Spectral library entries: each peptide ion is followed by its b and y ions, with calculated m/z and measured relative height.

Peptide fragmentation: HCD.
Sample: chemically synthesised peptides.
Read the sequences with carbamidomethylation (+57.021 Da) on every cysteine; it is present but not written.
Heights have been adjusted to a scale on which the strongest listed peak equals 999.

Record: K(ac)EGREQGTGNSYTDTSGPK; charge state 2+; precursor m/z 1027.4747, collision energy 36
(301.1870 999) y3
(244.1656 849) y2
(388.2191 759) y4
(489.2667 669) y5
(1565.6826 509) b14
(147.1128 290) y1
(705.3414 240) y7
(604.2937 160) y6
(770.3792 160) b6
(1099.5127 130) b10
(300.1554 110) b2
(868.4047 110) y8
(1186.5447 110) b11
(827.4006 100) b7
(985.4697 100) b9
(513.2780 80) b4
(593.7760 80) b11(2+)

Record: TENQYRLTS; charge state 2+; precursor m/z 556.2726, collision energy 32
(881.4476 999) y7
(639.3461 420) y5
(231.0975 380) b2
(767.4046 260) y6
(476.2827 170) y4
(792.3635 100) b6
(1010.4902 80) y8
(106.0499 70) y1
(207.0975 70) y2
(396.6854 60) b6(2+)
(905.4476 60) b7
(345.1405 50) b3
(473.1991 30) b4
(453.2274 20) b7(2+)
(441.2274 10) y7(2+)
(1006.4952 10) b8

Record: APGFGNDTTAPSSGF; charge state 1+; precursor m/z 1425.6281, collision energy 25
(932.4108 999) b10
(494.2245 260) y5
(861.3737 240) b9
(659.2784 150) b7
(1257.5382 130) y13
(760.3260 110) b8
(565.2617 100) y6
(1203.5277 80) b13
(1354.5909 80) y14
(1116.4956 60) b12
(544.2514 40) b6
(1053.4484 40) y11
(1260.5491 40) b14
(767.3570 30) y8
(1029.4636 30) b11
(666.3093 20) y7
(1200.5167 20) y12
(996.4269 10) y10

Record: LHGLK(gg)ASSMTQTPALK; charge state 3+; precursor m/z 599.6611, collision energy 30
(758.4407 999) y7
(251.1503 779) b2
(428.2867 619) y4
(657.3930 490) y6
(529.3344 430) y5
(445.2442 400) y8(2+)
(147.1128 330) y1
(889.4811 310) y8
(976.5132 310) y9
(734.4308 160) b6
(1063.5452 150) y10
(1134.5823 130) y11
(260.1969 120) y2
(421.2558 120) b4
(308.1717 110) b3
(367.7190 110) b6(2+)
(663.3937 100) b5
(773.9165 80) y14(2+)
(411.2350 70) b7(2+)
(454.7511 70) b8(2+)
(520.2713 70) b9(2+)
(570.7952 70) b10(2+)
(821.4628 70) b7
(1039.5353 70) b9

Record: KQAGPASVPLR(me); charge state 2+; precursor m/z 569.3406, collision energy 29
(881.5203 999) y9
(810.4832 420) y8
(753.4617 330) y7
(1009.5789 300) y10
(189.1346 250) y1
(399.2714 150) y3
(505.2931 150) y10(2+)
(385.2194 100) b4
(585.3719 100) y5
(257.1608 90) b2
(328.1979 80) b3
(498.3398 50) y4
(302.2187 40) y2
(949.5466 40) b10
(377.2345 30) y7(2+)
(656.4090 30) y6
(739.4097 30) b8

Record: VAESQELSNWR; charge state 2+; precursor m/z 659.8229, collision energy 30
(1019.4905 999) y8
(562.2732 899) y4
(804.3999 859) y6
(675.3573 749) y5
(171.1128 729) b2
(1148.5331 559) y9
(932.4584 470) y7
(1219.5702 240) y10
(300.1554 210) b3
(475.2412 210) y3
(361.1983 160) y2
(175.1190 120) y1
(387.1874 70) b4
(644.2886 60) b6
(515.2460 50) b5
(510.2489 40) y8(2+)
(466.7329 30) y7(2+)
(610.2888 30) y10(2+)
(574.7702 20) y9(2+)

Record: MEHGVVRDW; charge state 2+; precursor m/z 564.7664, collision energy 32
(434.7249 999) y7(2+)
(731.3835 769) y6
(868.4424 210) y7
(398.1493 140) b3
(575.2936 120) y4
(674.3621 120) y5
(499.2462 70) y8(2+)
(205.0972 50) y1
(476.2252 50) y3
(261.0904 40) b2
(462.7214 40) b8(2+)
(997.4850 40) y8
(455.1707 30) b4
(554.2391 30) b5
(320.1241 20) y2
(405.2080 20) b7(2+)
(653.3076 10) b6
(924.4356 10) b8

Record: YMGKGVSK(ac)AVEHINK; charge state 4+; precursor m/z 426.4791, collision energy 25
(513.9485 999) y14(3+)
(470.2684 849) y13(3+)
(612.3408 390) y11(2+)
(534.2958 190) y9(2+)
(640.3413 130) y5
(704.8990 120) y13(2+)
(511.2987 100) y4
(261.1557 90) y2
(405.7271 90) y7(2+)
(739.4097 80) y6
(810.4468 80) y7
(147.1128 60) y1
(374.2398 60) y3
(451.2613 60) y12(3+)
(583.8300 60) y10(2+)
(295.1111 50) b2
(256.1530 30) y4(2+)
(356.5330 30) y9(3+)
(370.2085 30) y6(2+)
(490.7798 30) y8(2+)

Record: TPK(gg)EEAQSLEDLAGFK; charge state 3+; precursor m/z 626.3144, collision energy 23
(779.3934 999) y7
(979.5095 649) y9
(650.3508 350) y6
(449.7169 320) b7(2+)
(892.4775 320) y8
(493.2329 260) b8(2+)
(898.4265 190) b7
(549.7749 180) b9(2+)
(770.3679 180) b6
(614.2962 150) b10(2+)
(985.4585 140) b8
(490.2584 130) y9(2+)
(839.9178 130) y14(2+)
(446.7424 120) y8(2+)
(422.2398 100) y4
(351.2027 90) y3
(554.2877 90) y10(2+)
(385.6876 70) b6(2+)
(147.1128 60) y1
(535.3239 60) y5
(671.8097 60) b11(2+)
(699.3308 60) b5
(763.8703 30) b13(2+)
(888.4442 30) y15(2+)
(1107.5681 30) y10
(199.1077 20) b2
(390.2003 20) y7(2+)
(589.8062 20) y11(2+)
(728.3517 20) b12(2+)
(792.3810 20) b14(2+)

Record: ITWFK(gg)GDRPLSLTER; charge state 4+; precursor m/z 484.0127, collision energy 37
(572.3094 999) y10(2+)
(766.9126 869) y12(2+)
(175.1190 519) y1
(693.3784 420) y11(2+)
(486.2853 330) y8(2+)
(405.2092 320) y3
(815.4622 300) y7
(664.8591 180) b10(2+)
(215.1390 170) b2
(605.3253 150) y5
(518.2933 140) y4
(304.1616 100) y2
(443.5752 70) b10(3+)
(543.7988 70) y9(2+)
(859.9523 60) y13(2+)
(401.2183 40) b3
(718.4094 40) y6
(511.6108 30) y12(3+)

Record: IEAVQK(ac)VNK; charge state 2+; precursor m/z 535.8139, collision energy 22
(828.4938 999) y7
(243.1339 689) b2
(658.3882 320) y5
(314.1711 240) b3
(757.4567 210) y6
(957.5364 170) y8
(530.3297 110) y4
(261.1557 100) y2
(413.2395 100) b4
(414.7505 80) y7(2+)
(810.4720 80) b7
(479.2718 70) y8(2+)
(147.1128 50) y1
(360.2242 50) y3
(711.4036 50) b6
(541.2980 40) b5
(924.5149 30) b8
(329.6978 10) y5(2+)

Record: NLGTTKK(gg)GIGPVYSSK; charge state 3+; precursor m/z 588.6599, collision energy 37
(737.3828 999) y7
(484.2402 829) y4
(907.4883 709) y9
(321.1768 689) y3
(680.3614 440) y6
(234.1448 420) y2
(228.1343 390) b2
(768.9227 320) y14(2+)
(147.1128 290) y1
(1149.6262 280) y10
(583.3086 190) y5
(639.3643 160) y11(2+)
(740.4119 140) y13(2+)
(689.8881 130) y12(2+)
(850.4669 130) y8
(340.6843 120) y6(2+)
(857.4839 110) b7
(285.1557 100) b3
(575.3168 40) y10(2+)
(1277.7212 40) y11
(825.4647 30) y15(2+)
(386.2034 20) b4
(514.2984 20) b9(2+)

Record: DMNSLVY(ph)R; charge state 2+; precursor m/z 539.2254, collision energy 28
(517.2170 999) y3
(831.3760 889) y6
(717.3331 779) y5
(630.3011 609) y4
(418.1486 370) y2
(247.0747 320) b2
(361.1176 150) b3
(448.1497 120) b4
(175.1190 100) y1
(416.1917 30) y6(2+)
(359.1702 20) y5(2+)